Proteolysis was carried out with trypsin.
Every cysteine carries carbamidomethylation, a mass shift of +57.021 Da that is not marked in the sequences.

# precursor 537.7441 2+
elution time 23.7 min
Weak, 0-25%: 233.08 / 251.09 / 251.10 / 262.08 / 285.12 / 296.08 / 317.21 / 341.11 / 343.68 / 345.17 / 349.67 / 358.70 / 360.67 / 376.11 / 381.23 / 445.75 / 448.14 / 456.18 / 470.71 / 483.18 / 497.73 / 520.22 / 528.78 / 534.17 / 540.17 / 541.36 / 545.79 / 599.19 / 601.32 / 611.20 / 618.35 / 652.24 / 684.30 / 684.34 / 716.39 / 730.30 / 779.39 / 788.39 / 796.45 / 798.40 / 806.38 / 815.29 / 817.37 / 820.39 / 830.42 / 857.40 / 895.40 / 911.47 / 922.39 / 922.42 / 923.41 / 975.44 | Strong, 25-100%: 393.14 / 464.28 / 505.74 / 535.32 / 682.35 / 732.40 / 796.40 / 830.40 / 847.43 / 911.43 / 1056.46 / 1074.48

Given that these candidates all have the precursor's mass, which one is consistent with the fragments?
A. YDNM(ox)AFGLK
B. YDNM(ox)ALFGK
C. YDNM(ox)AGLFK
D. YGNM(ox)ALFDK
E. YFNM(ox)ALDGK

Answer: A
b and y ions with a match: 10 for A, 8 for B, 8 for C, 1 for D and 1 for E.

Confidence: 99%
Fragment assignments: y7 796.40; parent 1074.48; y8 911.43; y5 535.32; y7-CH4SO 732.40; y4 464.28; y6 682.35; y8-CH4SO 847.43; b3 393.14; parent-CH4SO++ 505.74; y3 317.21; b7 815.29; b4 540.17; a2 251.10; y6-CH4SO 618.35; b3-NH3 376.11; internal DNM(ox)A 448.14; b5 611.20